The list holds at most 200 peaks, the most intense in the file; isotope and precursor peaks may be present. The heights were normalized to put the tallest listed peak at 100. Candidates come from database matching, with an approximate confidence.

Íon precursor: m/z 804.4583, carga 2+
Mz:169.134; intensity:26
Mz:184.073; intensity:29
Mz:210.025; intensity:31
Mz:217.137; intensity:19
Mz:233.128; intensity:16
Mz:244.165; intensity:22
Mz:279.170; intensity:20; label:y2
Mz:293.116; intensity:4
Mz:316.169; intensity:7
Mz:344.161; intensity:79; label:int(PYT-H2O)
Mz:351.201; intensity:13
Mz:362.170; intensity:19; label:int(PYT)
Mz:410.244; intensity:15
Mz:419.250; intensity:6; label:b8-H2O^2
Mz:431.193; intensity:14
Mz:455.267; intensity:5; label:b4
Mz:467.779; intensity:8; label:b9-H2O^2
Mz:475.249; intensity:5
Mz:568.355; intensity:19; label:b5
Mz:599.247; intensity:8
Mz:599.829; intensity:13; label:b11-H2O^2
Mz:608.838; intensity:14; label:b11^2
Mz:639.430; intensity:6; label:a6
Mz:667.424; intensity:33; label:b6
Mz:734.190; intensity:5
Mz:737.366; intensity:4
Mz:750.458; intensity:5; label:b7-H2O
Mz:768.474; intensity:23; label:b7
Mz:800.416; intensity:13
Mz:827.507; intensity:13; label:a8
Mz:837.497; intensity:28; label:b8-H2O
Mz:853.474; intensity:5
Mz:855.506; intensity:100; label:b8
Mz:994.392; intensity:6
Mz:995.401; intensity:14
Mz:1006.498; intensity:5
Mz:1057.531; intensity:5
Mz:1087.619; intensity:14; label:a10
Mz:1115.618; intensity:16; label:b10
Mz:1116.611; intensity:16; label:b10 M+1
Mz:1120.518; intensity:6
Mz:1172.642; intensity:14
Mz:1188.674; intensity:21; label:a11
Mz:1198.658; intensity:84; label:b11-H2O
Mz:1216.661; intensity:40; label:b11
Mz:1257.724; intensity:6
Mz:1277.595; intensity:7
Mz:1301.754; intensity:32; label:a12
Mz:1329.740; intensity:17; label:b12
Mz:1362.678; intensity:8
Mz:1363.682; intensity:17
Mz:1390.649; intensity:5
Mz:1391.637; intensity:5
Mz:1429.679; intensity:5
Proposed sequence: RGIQIVTSPYTILF
Chance of being right: 99%
Mods: none
Elemental formula: C76H122N18O20
Precursor mass error: -3.9 ppm
Explained intensity: 65%
Backbone bonds with an ion: 8 of 13
Specificity: one end was not made by the enzyme
Order not fixed by the main ion series: R1-Q4, P9-Y10, L13-F14

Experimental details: The sample was prepared from Salmo salar. Experimental condition: material: blood plasma. Enzymatic digestion was performed using trypsin. The mass spectrometer used for acquisition was Q Exactive.